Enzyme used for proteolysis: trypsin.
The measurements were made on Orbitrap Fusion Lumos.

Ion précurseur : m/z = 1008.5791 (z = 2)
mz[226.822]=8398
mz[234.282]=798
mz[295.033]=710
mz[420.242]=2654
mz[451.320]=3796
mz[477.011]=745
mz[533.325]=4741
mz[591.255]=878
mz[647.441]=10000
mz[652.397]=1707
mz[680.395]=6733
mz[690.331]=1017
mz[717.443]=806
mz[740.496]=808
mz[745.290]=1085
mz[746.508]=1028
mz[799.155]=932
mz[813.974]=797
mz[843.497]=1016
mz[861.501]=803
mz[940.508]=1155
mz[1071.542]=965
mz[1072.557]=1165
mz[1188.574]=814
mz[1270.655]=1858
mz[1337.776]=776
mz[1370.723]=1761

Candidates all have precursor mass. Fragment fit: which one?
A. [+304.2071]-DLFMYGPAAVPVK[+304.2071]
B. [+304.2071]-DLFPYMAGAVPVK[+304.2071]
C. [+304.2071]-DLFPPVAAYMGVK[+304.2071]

Chosen: B ([+304.2071]-DLFPYMAGAVPVK[+304.2071]). b and y ions with a match: 7 for A, 9 for B and 4 for C.

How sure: secure
Fragment assignments: {"b1": 420.242, "y1": 451.320, "b2": 533.325, "internal-PYMAGA": 591.255, "y3": 647.441, "a3": 652.397, "b3": 680.395, "y4": 746.508, "b5": 940.508, "b6": 1071.542, "b9": 1270.655}